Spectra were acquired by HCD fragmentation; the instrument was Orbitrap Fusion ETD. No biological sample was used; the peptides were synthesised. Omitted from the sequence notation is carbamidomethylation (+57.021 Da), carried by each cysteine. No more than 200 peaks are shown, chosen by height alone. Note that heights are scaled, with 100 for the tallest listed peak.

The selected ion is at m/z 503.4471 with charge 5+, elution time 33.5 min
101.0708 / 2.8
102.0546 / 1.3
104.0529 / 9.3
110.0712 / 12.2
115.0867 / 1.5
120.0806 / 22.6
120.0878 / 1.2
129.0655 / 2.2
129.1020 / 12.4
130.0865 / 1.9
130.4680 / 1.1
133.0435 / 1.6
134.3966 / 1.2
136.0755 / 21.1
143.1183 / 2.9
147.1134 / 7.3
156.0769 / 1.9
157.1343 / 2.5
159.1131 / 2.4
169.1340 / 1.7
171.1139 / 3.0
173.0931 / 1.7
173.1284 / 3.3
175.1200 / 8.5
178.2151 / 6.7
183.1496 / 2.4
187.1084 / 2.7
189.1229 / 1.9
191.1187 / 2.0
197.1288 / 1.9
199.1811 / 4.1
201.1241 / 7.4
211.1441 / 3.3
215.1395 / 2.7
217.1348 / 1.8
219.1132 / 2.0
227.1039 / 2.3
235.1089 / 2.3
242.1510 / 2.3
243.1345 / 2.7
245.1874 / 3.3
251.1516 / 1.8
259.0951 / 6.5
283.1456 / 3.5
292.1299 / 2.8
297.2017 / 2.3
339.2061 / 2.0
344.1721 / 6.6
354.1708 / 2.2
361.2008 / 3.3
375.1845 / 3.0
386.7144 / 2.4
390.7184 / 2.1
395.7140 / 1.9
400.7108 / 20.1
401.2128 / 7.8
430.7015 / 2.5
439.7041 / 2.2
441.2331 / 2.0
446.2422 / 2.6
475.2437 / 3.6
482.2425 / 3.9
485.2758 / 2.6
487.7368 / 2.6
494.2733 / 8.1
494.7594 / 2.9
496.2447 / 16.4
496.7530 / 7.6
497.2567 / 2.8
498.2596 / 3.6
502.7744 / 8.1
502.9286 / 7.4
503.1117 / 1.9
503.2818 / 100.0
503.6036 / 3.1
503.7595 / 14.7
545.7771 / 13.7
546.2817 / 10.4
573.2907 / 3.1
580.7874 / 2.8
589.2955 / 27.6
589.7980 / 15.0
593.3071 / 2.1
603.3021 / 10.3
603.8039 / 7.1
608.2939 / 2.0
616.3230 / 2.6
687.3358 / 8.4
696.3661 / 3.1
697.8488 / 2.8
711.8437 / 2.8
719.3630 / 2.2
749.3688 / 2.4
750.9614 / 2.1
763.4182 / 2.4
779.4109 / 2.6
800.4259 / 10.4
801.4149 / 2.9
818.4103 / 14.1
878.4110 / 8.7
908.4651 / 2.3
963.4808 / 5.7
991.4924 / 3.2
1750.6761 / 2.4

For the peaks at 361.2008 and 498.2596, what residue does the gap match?
The peaks are 137.0588 apart, matching histidine (H) with residue mass 137.0589.

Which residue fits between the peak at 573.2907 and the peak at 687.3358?
The match is asparagine (N): gap 114.0451, residue mass 114.0429.

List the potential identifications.
- NHHLANLYQNMSVLENHHWR [confident, 99%]

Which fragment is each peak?
mz,ion
101.0708,Imm-Q
102.0546,Imm-E
104.0529,Imm-M
110.0712,Imm-H
136.0755,Imm-Y
159.1131,internal-SV-CO
175.1200,y1
187.1084,internal-SV
215.1395,internal-LE-CO
243.1345,internal-LE
251.1516,internal-HL
292.1299,internal-YQ
344.1721,b6++
361.2008,y2
375.1845,y5++
400.7108,b7++
401.2128,b7++ iso1
430.7015,y6-H2O++
439.7041,y6++
482.2425,b8++
487.7368,y7-NH3++
496.2447,y7++
496.7530,y7++ iso1
497.2567,y7++ iso2
498.2596,y3
545.7771,y8++
546.2817,y8++ iso1
573.2907,b5
580.7874,y9-NH3++
589.2955,y9++
589.7980,y9++ iso1
603.3021,b10++
603.8039,b10++ iso1
687.3358,b6
711.8437,y11++
749.3688,y5
800.4259,b7
818.4103,b14++
878.4110,y6
963.4808,b8
991.4924,y7